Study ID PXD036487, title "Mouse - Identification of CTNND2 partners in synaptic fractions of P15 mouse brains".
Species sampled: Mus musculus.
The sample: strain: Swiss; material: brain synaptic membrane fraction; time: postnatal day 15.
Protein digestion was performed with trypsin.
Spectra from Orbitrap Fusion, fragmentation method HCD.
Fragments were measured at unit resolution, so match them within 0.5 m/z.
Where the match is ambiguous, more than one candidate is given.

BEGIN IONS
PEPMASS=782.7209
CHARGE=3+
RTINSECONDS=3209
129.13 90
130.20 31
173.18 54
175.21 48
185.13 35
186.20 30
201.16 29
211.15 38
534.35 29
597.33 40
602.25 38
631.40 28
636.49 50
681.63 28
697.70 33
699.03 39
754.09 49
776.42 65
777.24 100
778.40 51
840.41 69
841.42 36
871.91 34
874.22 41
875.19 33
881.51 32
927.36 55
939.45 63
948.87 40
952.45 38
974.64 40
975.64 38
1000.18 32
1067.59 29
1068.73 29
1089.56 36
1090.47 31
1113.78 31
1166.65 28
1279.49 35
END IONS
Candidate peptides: {"ERWDSYDLTIKVQDGGNPPR": "90%"}
Chemical formula: C102H156N30O34
Mass error: +0.4 ppm
Intensity explained: 33%
Cleavages seen: 8 of 19
Species: Mus musculus
Observed mass: 2345.141 Da
Order taken from the database: E1-D7, L8-T9, Q13-D14, G15-N17
Explained peaks: y1 175.21, y3²⁺ 185.13, y10²⁺ 534.35, y6 597.33, b10-H2O²⁺ 631.40, y13²⁺ 697.70, b12²⁺ 754.09, y8 840.41, y8 13C 841.42, y9 939.45, b7 952.45, y10 1067.59, b9 1166.65, b10 1279.49